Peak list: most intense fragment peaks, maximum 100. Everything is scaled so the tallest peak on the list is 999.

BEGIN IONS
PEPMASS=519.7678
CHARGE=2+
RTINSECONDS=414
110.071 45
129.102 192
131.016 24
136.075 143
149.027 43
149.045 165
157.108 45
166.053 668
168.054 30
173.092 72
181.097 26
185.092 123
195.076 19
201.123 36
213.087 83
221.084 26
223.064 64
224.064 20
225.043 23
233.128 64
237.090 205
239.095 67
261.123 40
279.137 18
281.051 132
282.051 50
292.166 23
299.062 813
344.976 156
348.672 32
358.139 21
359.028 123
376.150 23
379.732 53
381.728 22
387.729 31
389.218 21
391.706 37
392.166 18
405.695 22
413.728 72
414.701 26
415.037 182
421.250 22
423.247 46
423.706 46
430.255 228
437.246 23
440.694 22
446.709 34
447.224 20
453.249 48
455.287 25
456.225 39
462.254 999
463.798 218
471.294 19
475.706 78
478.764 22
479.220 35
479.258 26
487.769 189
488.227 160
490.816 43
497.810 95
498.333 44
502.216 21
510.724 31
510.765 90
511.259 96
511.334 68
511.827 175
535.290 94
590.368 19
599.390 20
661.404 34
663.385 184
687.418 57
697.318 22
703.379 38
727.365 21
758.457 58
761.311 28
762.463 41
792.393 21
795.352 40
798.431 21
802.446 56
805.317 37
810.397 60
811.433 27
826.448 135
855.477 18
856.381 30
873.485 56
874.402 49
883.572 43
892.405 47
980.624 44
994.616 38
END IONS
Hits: {"DPYKKAVAM(+15.99)": 0.99}
Modified residues: oxidation on M9 | Formula: C46H75N11O14S | Monoisotopic mass: 1037.5216 Da | Error: -0.5 ppm | Cleavages seen: 7 of 8 | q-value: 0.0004 | From protein: RNA-binding protein 14 (RBM14, Q96PK6) | Species: Homo sapiens | Observed mass: 1037.521 Da | Residues the ladder does not order: K5-A6
Fragment assignments: 136.075 is imm(Y), 166.053 is y1, 173.092 is y2-CH4SO, 185.092 is a2, 195.076 is b2-H2O, 213.087 is b2, 237.090 is y2, 358.139 is b3-H2O, 376.150 is b3, 381.728 is y7-CH4SO^2+, 389.218 is int(PYK), 413.728 is y7^2+, 430.255 is y8-CH4SO^2+, 437.246 is b8^2+, 462.254 is y8^2+, 471.294 is y5-CH4SO, 487.769 is precursor-CH4SO^2+, 510.765 is precursor-H2O^2+, 511.259 is precursor-NH3^2+, 535.290 is y5, 599.390 is y6-CH4SO, 663.385 is y6, 687.418 is int(PYKKAV), 703.379 is b6, 802.446 is b7, 826.448 is y7, 855.477 is b8-H2O, 873.485 is b8

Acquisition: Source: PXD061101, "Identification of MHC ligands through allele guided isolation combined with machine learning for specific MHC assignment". The sample was obtained from Homo sapiens. W6/32 immunoprecipitation of MHC class I from CHAPS lysates, TFA elution, split onto C18 Sep-Pak with 5/20/35/50% ACN or sequential elution, C18 desalting; nanoLC (EASY-nLC 1200, C18-AQ, 44 min) on Orbitrap Exploris 480 / Q Exactive, DDA. Conditions of this sample: strain: LP-1; material: cell line MHC class I immunopeptides; extract: 50% acetonitrile C18 elution. There was no protease digestion in this experiment. How were the ions fragmented? By HCD.